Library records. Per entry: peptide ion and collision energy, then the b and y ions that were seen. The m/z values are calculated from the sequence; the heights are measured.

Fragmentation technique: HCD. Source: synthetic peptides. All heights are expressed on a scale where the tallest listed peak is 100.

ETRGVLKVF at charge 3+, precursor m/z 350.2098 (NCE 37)
166.086 100 y1
253.670 5 y4++
265.155 50 y2
387.199 11 b3
393.250 87 y3
444.220 14 b4
506.334 18 y4
543.289 6 b5
784.468 5 b7

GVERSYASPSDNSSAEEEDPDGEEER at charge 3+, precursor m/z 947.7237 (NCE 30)
157.097 1 b2
175.119 4 y1
304.162 6 y2
416.178 21 y7++
433.204 4 y3
442.241 2 b4
473.691 3 y8++
529.273 1 b5
562.247 4 y4
619.268 23 y5
632.284 3 b12++
675.800 5 b13++
692.336 8 b6
734.295 16 y6
754.834 3 b15++
763.373 24 b7
819.356 3 b16++
831.348 100 y7
850.405 51 b8
883.877 1 b17++
946.375 15 y8
996.383 4 y18++
1034.490 6 b10
1075.417 14 y9
1149.517 10 b11
1204.460 13 y10
1263.560 5 b12
1333.503 10 y11
1350.592 6 b13
1404.540 6 y12
1437.624 4 b14
1491.572 4 y13
1508.661 4 b15
1637.704 1 b16

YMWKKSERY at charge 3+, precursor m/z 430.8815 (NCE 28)
182.081 1 y1
277.632 1 y4++
295.111 4 b2
338.182 3 y2
341.680 3 y5++
369.194 1 b5++
405.727 17 y6++
412.710 1 b6++
467.225 4 y3
498.767 90 y7++
554.257 26 y4
564.287 100 y8++
682.352 38 y5
810.447 14 y6
996.526 2 y7

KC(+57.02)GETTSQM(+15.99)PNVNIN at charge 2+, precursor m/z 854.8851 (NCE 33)
133.061 29 y1
246.145 39 y2
289.133 14 b2
346.154 4 b3
360.188 12 y3
446.695 4 b8++
459.256 4 y4
475.197 21 b4
520.213 26 b9++
576.245 17 b5
625.761 18 b11++
670.352 33 y6
675.295 34 b12++
677.292 26 b6
732.316 8 b13++
764.324 19 b7
788.858 16 b14++
892.383 50 b8
1039.418 100 b9
1250.514 13 b11
1349.582 10 b12

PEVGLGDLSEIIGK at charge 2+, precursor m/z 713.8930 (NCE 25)
147.113 7 y1
204.134 36 y2
227.103 100 b2
317.218 23 y3
326.171 56 b3
383.193 16 b4
430.302 10 y4
496.277 28 b5
553.298 5 b6
559.345 4 y5
600.845 15 y12++
646.377 12 y6
665.367 4 y13++
668.325 10 b7
759.461 13 y7
781.409 5 b8
868.441 4 b9
874.488 12 y8
931.509 69 y9
997.484 11 b10
1044.594 15 y10
1101.615 54 y11
1110.568 13 b11
1200.683 49 y12
1223.652 14 b12
1329.726 8 y13

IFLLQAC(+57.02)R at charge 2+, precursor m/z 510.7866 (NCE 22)
175.119 4 y1
261.160 86 b2
324.168 2 y5++
335.150 5 y2
374.244 38 b3
380.710 19 y6++
406.187 20 y3
454.245 14 y7++
487.328 9 b4
534.245 51 y4
615.386 4 b5
647.329 59 y5
686.424 2 b6
760.413 100 y6
907.482 18 y7